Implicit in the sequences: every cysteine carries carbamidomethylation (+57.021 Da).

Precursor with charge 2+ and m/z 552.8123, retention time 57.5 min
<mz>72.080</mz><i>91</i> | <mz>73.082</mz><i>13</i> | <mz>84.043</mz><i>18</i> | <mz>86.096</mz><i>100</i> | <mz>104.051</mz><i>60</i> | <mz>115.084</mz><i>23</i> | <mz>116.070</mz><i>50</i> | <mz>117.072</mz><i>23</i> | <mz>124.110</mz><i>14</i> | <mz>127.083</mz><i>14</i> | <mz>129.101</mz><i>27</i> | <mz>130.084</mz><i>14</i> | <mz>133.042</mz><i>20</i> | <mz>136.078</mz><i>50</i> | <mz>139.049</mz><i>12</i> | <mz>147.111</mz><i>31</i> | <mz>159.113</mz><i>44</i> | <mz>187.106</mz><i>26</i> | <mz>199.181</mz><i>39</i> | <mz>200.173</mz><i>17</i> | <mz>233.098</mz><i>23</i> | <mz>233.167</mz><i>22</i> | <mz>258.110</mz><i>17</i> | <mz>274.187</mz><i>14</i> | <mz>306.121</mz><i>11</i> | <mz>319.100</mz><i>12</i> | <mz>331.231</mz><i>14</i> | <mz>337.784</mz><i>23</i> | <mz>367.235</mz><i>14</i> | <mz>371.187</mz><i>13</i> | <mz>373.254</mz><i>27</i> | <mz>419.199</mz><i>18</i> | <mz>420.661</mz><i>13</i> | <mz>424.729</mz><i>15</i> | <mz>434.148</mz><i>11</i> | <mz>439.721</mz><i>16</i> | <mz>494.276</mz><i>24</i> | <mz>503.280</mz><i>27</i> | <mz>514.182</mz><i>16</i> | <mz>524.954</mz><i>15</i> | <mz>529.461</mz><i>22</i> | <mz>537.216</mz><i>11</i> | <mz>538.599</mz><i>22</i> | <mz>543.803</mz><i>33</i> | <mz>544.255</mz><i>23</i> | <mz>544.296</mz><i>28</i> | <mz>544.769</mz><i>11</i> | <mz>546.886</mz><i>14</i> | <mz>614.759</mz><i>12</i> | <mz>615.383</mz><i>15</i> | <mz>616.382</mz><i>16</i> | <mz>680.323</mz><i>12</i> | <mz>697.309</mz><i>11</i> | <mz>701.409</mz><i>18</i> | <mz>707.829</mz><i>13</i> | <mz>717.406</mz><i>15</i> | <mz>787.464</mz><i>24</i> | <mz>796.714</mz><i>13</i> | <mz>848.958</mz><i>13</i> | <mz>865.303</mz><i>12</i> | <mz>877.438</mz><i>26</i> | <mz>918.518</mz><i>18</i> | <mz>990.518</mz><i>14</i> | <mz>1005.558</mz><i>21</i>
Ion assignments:
86.096 Imm-L/I
72.080 Imm-V
104.051 Imm-M
159.113 a(2)+
543.803 precursor-H2O++
544.296 precursor-NH3++
503.280 y(9)++
373.254 y(3)+
187.106 b(2)+
494.276 y(9)-H2O++
787.464 y(7)+
1005.558 y(9)+
918.518 y(8)+
419.199 b(4)+
84.043 Imm-E-H2O
615.383 y(5)+
274.187 y(2)+
Top hit: VSMTAELVVR
Conf.: 99%
Other contenders: none close
Cleavages seen: 7 of 9 | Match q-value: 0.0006 | Source protein: GTP cyclohydrolase MptA (mptA, I3R734) | Protein positions: 107-116 | Order taken from the database: E6-L7, V9-R10

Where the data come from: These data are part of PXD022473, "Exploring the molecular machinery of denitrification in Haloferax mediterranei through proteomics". Sample source (organism): Haloferax mediterranei ATCC 33500. Protein digestion was performed with trypsin. The peptide ions were fragmented by CID.